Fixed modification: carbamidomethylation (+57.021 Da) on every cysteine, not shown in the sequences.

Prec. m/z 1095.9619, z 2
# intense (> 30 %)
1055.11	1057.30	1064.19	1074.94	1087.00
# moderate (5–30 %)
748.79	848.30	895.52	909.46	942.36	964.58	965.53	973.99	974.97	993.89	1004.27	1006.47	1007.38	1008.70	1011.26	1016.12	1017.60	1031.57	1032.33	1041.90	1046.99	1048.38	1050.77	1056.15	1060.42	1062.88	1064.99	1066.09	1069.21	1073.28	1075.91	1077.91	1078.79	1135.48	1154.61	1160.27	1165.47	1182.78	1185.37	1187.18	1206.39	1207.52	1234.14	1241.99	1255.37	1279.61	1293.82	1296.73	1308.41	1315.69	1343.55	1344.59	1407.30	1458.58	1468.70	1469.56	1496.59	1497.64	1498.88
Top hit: EDSCQLDHAEGPCLGM[Oxidation]ISR, probability 99%
Modified residues: oxidation on M16 | Formula: C86H139N27O34S3 | Calculated mass: 2189.9140 Da | Error: -2.2 ppm | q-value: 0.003 | From protein: Protein AMBP (AMBP, A0A5F5PEG5) | Species: Equus caballus | Observed mass: 2189.909 Da | Residues the ladder does not order: S3-L6, G11-R19
Annotation: b7 848.30, y17 2+ 973.99, y9 1006.47, y9 M+1 1007.38, y18 2+ 1031.57, p-H2O 2+ 1087.00, y10 1135.48, b10 1185.37, y11 1206.39, y11 M+1 1207.52, y12 1343.55, y12 M+1 1344.59, y13 1458.58

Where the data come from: Derived from Equus caballus. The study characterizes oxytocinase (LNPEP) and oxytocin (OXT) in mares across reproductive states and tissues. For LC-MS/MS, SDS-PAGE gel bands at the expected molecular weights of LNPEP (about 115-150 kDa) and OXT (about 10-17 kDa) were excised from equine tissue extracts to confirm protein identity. Peptides were produced with trypsin as the protease. MS/MS acquired on Orbitrap Fusion. Fragments were measured at unit resolution, so match them within 0.5 m/z.